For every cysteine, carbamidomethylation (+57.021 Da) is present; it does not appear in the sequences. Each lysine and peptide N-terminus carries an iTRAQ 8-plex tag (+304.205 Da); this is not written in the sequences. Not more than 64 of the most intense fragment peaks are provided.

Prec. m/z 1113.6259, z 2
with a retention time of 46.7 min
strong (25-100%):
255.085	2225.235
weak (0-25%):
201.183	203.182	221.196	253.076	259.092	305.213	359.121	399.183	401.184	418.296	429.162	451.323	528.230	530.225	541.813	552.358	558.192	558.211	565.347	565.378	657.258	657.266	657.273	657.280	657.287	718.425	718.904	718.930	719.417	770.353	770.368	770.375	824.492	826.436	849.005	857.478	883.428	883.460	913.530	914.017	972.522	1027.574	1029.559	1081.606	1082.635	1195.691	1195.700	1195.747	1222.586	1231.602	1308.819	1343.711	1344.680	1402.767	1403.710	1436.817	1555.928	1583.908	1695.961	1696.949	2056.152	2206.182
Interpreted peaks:
mz,ion
451.323,y(1)+
824.492,y(4)+
418.296,b(1)+
1402.767,b(10)+
305.213,tag ion
Match: IFPAVLDVENPEFK
Confidence in the match: 60%
Runners-up: other (40%)

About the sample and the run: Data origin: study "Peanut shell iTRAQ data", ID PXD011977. Organism of origin: Arachis hypogaea. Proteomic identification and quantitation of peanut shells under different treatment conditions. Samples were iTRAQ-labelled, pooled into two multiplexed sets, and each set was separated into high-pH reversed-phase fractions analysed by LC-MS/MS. The sample: run type: fraction series; material: shell; extract: high-pH reversed-phase peptide fraction; itraq channels: mixed treatment conditions. enzyme=trypsin. MS/MS acquired on TripleTOF 5600.